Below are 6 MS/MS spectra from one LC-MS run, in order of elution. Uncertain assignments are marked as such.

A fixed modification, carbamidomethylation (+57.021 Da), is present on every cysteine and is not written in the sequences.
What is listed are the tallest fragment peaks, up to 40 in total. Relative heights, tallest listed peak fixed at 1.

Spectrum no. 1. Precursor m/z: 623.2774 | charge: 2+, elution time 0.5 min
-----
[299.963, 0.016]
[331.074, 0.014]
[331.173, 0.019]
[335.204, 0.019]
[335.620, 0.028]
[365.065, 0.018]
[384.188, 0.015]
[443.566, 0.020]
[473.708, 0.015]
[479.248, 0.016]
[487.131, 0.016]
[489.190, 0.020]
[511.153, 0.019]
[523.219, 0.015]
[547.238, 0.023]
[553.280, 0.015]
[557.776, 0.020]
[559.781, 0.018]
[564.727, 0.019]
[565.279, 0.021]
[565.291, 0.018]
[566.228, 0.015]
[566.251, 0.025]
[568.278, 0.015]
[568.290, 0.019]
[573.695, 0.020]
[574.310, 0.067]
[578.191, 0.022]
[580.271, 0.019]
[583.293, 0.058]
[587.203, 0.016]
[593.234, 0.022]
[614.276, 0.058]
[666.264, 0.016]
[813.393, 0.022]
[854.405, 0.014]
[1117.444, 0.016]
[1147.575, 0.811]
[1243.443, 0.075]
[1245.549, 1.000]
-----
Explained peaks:
  331.173 b(3) +SSR
  666.264 b(6) +PAS(ph)
  568.278 b(6)-H3PO4
  813.393 b(9)-H3PO4
  614.276 prec-H2O(2+)
  1245.549 prec
Leading candidate: SSRPAS(ph)ASSSTK 0.70; or SSRPASASS(ph)STK 0.05
The doubt is over which residue is modified.

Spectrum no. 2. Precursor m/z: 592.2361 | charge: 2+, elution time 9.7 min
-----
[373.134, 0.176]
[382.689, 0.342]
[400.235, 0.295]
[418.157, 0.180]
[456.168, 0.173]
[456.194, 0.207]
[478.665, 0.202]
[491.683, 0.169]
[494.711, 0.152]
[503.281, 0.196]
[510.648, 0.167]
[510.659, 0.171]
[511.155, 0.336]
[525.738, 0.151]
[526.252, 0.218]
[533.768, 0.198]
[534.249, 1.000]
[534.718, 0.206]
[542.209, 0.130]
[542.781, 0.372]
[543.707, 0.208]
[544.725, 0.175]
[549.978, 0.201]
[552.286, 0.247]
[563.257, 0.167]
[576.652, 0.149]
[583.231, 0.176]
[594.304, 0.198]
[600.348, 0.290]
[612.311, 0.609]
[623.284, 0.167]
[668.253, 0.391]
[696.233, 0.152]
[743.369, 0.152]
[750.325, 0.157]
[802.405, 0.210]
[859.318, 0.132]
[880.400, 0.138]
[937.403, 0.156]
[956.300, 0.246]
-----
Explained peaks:
  400.235 y(3) +PQR
  612.311 y(5) +PD
  594.304 y(5)-H2O
  373.134 b(4)-H3PO4
  583.231 prec-H2O(2+)
Leading candidate: TSDS(ph)TPDPQR 0.40; or TSDST(ph)PDPQR 0.20; or TS(ph)DSTPDPQR 0.15; or T(ph)SDSTPDPQR 0.10
The doubt is over which residue is modified.

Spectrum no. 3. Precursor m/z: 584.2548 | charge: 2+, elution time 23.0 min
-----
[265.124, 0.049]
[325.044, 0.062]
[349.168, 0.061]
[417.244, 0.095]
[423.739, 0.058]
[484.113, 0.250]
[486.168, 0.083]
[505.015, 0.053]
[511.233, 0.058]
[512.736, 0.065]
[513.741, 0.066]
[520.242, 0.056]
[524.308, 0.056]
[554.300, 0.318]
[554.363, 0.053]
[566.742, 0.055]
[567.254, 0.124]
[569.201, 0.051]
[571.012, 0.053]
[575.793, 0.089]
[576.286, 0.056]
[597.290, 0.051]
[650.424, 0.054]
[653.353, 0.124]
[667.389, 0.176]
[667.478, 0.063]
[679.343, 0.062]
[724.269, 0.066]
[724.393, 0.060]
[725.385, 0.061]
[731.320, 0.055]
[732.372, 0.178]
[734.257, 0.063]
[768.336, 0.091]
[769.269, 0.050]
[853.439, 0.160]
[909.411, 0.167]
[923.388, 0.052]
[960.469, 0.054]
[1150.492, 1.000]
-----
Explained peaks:
  524.308 y(4)
  653.353 y(5) +E
  724.393 y(6) +A
  853.439 y(7) +E
Leading candidate: Y(ph)AEAETLYK 0.90

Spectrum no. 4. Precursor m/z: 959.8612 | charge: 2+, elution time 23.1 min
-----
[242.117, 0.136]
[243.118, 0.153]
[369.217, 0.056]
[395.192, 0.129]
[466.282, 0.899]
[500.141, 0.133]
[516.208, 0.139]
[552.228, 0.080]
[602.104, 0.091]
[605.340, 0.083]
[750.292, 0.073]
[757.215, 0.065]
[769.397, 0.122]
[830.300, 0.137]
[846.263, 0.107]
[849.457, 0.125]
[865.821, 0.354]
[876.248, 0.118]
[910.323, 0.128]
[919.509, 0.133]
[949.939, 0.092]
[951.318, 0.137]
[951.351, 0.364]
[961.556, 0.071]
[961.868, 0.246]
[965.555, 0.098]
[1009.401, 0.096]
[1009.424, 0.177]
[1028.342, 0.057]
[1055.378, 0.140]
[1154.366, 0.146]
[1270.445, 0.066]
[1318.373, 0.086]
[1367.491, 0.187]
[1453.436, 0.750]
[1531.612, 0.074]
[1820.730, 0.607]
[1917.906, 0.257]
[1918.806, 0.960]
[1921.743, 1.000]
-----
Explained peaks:
  369.217 y(3) +PPR
  466.282 y(4) +P
  1009.424 y(7) +YY(ph)H
  1367.491 y(9) +DY(ph)
  830.300 y(11)(2+) +YE
  865.821 y(12)(2+) +A
  552.228 b(5)
  1453.436 b(10)
  242.117 b(3)-H2O
  951.351 prec-NH3(2+)
Leading candidate: STAYEDY(ph)YY(ph)HPPPR 0.55; or STAYEDY(ph)Y(ph)YHPPPR 0.30
The doubt is over which residue is modified.

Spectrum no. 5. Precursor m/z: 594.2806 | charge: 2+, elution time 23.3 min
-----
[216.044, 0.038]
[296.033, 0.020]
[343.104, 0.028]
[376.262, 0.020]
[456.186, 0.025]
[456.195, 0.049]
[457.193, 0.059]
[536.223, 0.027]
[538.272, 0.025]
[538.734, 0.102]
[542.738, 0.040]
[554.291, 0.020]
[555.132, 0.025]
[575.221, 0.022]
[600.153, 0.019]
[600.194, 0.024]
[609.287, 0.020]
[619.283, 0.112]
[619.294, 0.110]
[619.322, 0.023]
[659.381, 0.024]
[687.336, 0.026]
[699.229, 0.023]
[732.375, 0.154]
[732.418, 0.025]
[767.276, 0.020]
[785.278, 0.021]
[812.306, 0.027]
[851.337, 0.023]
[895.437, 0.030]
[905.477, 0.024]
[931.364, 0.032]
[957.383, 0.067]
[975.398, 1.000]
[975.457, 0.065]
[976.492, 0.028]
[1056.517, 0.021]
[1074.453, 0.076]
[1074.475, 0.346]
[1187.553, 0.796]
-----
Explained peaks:
  376.262 y(3) +TKK
  619.283 y(4) +Y(ph)
  732.375 y(5) +L
  975.398 y(6) +Y(ph)
  1074.475 y(7) +V
  456.186 b(3) +IVY(ph)
  812.306 b(5) +LY(ph)
  957.383 y(6)-H2O
  1187.553 prec
  343.104 internal VY(ph)
  600.153 internal Y(ph)LY(ph)
  216.044 imm. Y(ph)
Leading candidate: IVY(ph)LY(ph)TKK 0.99

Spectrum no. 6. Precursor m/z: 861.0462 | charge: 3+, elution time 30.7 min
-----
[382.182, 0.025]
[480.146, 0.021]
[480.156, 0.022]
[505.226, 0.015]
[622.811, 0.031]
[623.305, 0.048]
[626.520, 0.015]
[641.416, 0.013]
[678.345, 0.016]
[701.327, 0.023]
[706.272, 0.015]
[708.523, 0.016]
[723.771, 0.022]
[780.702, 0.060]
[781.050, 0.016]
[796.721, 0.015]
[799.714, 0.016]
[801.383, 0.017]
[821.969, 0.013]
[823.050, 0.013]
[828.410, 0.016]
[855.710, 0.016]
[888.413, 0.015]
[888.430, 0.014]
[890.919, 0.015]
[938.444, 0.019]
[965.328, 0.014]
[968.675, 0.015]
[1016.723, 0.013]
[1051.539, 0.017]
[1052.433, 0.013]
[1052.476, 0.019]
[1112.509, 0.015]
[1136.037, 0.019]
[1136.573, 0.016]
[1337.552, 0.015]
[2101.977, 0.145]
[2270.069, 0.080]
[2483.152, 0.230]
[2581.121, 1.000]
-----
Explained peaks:
  801.383 y(7)
  622.811 y(11)(2+)
  938.444 y(17)(2+)
  2101.977 y(19) +PE
  2270.069 y(21) +PA
  480.146 b(5)
  2581.121 prec
Leading candidate: SGS(ph)PAPETTNESVPFAQHSSLDSR 0.35; or S(ph)GSPAPETTNESVPFAQHSSLDSR 0.25
The doubt is over which residue is modified.

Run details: The sample originates from Homo sapiens. Sample details: strain: HEK293T; material: cell lysate; extract: TiO2 phosphopeptide enrichment. The peptides result from digestion with trypsin.